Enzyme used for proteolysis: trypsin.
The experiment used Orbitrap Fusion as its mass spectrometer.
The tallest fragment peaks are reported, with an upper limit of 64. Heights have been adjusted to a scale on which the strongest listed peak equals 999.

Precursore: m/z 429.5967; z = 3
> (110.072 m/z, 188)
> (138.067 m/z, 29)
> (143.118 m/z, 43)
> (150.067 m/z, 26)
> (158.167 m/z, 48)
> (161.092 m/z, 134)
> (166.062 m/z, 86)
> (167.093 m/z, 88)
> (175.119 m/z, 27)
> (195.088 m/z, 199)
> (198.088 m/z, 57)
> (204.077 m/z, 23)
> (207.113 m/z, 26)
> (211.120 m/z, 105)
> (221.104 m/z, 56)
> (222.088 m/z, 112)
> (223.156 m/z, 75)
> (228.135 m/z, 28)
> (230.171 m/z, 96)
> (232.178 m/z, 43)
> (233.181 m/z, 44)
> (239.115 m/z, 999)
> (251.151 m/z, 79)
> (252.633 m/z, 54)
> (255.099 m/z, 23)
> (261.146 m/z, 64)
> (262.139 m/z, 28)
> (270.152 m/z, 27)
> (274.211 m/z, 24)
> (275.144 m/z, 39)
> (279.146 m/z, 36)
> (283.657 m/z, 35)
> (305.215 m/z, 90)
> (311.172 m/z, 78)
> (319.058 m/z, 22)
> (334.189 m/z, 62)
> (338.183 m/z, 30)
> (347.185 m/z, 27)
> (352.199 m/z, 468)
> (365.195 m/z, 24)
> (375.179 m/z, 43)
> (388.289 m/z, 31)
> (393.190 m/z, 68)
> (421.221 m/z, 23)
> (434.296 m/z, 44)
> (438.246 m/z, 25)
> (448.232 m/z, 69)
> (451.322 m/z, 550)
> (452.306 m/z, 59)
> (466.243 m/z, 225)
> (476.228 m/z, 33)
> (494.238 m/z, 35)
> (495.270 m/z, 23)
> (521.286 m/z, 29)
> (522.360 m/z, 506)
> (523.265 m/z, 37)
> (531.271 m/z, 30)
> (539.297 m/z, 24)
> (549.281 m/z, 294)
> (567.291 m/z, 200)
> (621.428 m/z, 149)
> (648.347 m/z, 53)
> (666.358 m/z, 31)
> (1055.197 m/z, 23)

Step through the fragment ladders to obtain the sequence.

The precursor, m/z 429.5967 with charge state 3+, has neutral mass 1285.768 Da.

The y-ion series, read from the C-terminus, with a start of 19.018 (water plus a proton):
y1 451.322: +432.304 = K(+304.21)
y2 522.360: +71.038 = A
y3 621.428: +99.068 = V
Taking the last y ion from MH+ leaves 665.35 = residues not identified by this step

b ladder (N-terminus first), start = proton (1.007):
b2 239.115: +238.108 = a gap consistent with H + T
b3 352.199: +113.084 = L/I
b4 466.243: +114.044 = N
b5 567.291: +101.048 = T
b6 666.358: +99.067 = V
Going from the last b ion to the whole peptide (MH+ minus water): 602.41 = residues not identified by this step

What the steps support is [gap 238.108]LNTVVAK(tmtpro); they leave the rest open. L stands for leucine or isoleucine, which have the same mass.

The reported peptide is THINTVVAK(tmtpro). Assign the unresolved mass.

238.108 = TH (calculated 238.107)
Peptide mass: 1285.768 Da (calculated).

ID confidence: 0.99
Ions assigned: [(110.072, "Imm-H"), (211.120, "a2"), (221.104, "b2-H2O"), (223.156, "int(HI-CO)"), (228.135, "int(IN)"), (239.115, "b2"), (251.151, "int(HI)"), (275.144, "b5-H2O++"), (305.215, "whole tag"), (334.189, "b3-H2O"), (352.199, "b3"), (365.195, "int(HIN)"), (434.296, "y1-NH3"), (438.246, "a4"), (448.232, "b4-H2O"), (451.322, "y1"), (466.243, "b4"), (522.360, "y2"), (539.297, "a5"), (549.281, "b5-H2O"), (567.291, "b5"), (621.428, "y3"), (648.347, "b6-H2O"), (666.358, "b6")]